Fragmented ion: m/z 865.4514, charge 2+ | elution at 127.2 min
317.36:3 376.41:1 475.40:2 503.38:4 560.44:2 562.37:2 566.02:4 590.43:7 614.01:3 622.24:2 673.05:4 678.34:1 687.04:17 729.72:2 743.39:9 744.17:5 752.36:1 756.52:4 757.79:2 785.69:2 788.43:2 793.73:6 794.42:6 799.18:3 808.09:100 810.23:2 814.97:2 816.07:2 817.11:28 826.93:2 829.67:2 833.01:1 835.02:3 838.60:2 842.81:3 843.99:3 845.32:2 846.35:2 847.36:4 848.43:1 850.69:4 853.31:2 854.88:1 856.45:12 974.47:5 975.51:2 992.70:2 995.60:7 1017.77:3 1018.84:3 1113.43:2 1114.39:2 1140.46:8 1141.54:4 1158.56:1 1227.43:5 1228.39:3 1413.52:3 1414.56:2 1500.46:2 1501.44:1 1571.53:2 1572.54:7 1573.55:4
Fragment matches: [(756.52, "y6"), (1140.46, "y10"), (1227.43, "y11"), (1413.52, "y12"), (317.36, "b1"), (503.38, "b2"), (590.43, "b3"), (974.47, "b7"), (743.39, "b11(2+)"), (808.09, "b12(2+)"), (687.04, "b10(2+) or b4"), (856.45, "precursor-18(2+)"), (975.51, "b7 M+1"), (1141.54, "y10 M+1"), (1228.39, "y11 M+1"), (1414.56, "y12 M+1")]
Plausible peptides: {"[TMT6plex]-SWSPTGERLELEP": 0.99}
Formula: C74[13C]4H121N18[15N]O25
Calculated mass: 1728.8886 Da
Mass error: -0.2 ppm
Intensity explained: 56%
Bond coverage: 6 of 12
Source protein: Hematopoietic progenitor cell antigen CD34 (Cd34, Q3TJP6)
Location: 313-325
Protein's organism: Mus musculus
Measured neutral mass: 1728.888 Da
Order not fixed by the main ion series: P4-E7, R8-L11

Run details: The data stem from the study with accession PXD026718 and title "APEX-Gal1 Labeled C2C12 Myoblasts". Sample from Mus musculus. Sample conditions: strain: C2C12; material: myoblast cells; treatment: APEX-galectin-1 proximity labeling; extract: streptavidin enrichment of biotinylated proteins. The enzyme used for digestion was trypsin. The mass spectrometer used was Orbitrap Fusion, with CID as the fragmentation method. Fragment masses are of low resolution, good to about 0.5 m/z.